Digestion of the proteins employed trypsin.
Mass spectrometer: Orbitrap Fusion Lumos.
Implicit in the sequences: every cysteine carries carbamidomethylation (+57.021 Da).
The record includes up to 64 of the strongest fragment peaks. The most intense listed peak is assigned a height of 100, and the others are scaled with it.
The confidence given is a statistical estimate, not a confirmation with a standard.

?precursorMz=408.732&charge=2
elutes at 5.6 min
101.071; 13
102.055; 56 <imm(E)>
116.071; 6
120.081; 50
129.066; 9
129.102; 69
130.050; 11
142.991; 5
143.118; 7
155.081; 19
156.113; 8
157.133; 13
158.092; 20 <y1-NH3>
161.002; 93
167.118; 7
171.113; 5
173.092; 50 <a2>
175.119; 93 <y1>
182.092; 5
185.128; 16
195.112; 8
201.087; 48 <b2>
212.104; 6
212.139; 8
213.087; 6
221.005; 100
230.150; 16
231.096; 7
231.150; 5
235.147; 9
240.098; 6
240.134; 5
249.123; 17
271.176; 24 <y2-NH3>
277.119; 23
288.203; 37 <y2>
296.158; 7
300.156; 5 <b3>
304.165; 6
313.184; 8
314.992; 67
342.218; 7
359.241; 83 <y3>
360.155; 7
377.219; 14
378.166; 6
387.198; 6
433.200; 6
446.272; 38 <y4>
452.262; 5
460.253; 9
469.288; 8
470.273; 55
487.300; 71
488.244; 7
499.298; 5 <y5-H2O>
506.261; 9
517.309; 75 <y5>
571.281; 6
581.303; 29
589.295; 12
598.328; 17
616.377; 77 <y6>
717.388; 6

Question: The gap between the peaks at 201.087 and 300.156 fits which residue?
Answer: Observed 99.069, residue mass 99.068, matched to valine (V).

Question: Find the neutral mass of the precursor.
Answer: It comes to 815.449 Da, via (m/z − 1.00728) × 2.

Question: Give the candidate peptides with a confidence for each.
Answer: AEVASALR - 99%

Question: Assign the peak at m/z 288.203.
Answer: The peak at m/z 288.203 is y2: the last 2 residues (LR), charge 1+.

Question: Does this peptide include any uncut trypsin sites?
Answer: It has none.

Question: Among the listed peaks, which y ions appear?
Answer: y1, y2, y3, y4, y5 and y6.